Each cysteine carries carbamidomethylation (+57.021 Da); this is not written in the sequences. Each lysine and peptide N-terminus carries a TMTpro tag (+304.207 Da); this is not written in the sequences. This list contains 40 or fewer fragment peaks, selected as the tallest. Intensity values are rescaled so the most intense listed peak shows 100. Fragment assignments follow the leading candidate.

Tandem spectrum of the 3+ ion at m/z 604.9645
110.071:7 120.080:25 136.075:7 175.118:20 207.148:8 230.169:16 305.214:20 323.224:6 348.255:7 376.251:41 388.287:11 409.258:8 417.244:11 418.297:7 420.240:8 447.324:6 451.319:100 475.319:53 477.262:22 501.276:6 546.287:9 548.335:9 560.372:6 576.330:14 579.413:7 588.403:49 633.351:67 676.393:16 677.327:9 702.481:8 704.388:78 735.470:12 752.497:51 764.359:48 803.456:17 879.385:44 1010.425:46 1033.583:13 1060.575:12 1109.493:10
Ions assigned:
175.118 → y1
417.244 → y3
546.287 → y4
677.327 → y5
764.359 → y6
879.385 → y7
1010.425 → y8
1109.493 → y9
420.240 → b1
477.262 → b2
576.330 → b3
633.351 → b4
704.388 → b5
803.456 → b6
548.335 → a3
676.393 → a5
305.214 → whole tag
Candidate peptides: {"DGVGAVMDSMELER": 0.99}
Mods: only the fixed ones; Elemental formula: C68[13C]7H126N18[15N]2O27S2; Error: -0.1 ppm; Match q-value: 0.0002; Organism: Mus musculus; Precursor neutral mass: 1811.872 Da; Order not fixed by the main ion series: L12-E13

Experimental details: Sample species: Mus musculus. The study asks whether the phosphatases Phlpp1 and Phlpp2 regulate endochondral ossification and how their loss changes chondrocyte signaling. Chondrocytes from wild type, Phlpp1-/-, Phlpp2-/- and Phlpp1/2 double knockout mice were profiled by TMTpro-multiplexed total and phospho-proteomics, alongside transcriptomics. Peptides were generated by digestion with trypsin. Analysis was carried out on Orbitrap Fusion Lumos.